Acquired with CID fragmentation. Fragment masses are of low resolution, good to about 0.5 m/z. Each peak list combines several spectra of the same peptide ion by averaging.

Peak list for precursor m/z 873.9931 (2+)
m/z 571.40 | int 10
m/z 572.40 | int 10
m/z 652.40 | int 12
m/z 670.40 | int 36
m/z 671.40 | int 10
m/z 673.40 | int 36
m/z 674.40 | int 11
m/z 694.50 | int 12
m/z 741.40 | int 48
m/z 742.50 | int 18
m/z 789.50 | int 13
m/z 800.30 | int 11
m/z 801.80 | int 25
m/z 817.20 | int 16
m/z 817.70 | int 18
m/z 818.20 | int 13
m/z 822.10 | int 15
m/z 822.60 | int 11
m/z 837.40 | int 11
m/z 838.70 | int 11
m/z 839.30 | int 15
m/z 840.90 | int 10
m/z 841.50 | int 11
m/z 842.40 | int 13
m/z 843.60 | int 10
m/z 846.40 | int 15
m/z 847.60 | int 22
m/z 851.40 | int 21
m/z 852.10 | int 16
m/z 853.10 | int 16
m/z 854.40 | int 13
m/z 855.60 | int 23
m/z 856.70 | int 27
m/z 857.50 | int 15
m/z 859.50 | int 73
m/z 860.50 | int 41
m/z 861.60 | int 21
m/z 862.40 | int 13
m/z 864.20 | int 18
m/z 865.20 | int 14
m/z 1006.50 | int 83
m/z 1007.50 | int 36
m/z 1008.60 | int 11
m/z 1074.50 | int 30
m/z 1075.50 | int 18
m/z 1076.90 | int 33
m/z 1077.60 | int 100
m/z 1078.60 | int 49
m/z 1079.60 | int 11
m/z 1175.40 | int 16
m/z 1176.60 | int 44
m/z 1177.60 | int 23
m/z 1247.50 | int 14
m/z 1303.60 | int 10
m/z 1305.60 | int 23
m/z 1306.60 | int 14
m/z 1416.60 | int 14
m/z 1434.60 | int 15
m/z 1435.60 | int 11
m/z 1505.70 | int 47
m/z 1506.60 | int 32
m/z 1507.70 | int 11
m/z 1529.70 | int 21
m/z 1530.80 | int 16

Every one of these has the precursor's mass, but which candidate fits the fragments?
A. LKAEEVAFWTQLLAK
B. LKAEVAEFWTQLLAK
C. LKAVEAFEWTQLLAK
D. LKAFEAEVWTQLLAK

Which one? A, LKAEEVAFWTQLLAK. Series b and y, matched ions: 19 for A, 15 for B, 12 for C and 13 for D.

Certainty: confident
Fragment assignments:
| m/z | ion |
|---|---|
| 1077.60 | y9 |
| 1006.50 | y8 |
| 859.50 | y7 |
| 1078.60 | y9 13C |
| 741.40 | b7 |
| 1505.70 | y13 |
| 1176.60 | y10 |
| 860.50 | y7 13C |
| 1007.50 | y8 13C |
| 673.40 | y6 |
| 670.40 | b6 |
| 1506.60 | y13 13C |
| 1074.50 | b9 |
| 1177.60 | y10 13C |
| 1305.60 | y11 |
| 1529.70 | b13 |
| 742.50 | b7 13C |
| 1075.50 | b9 13C |
| 1530.80 | b13 13C |
| 1434.60 | y12 |
| 1306.60 | y11 13C |
| 1416.60 | b12 |
| 842.40 | y7-NH3 |
| 652.40 | b6-H2O or b11++ |
| 1435.60 | y12 13C |
| 674.40 | y6 13C |
| 671.40 | b6 13C |
| 1303.60 | b11 |
| 571.40 | b5 |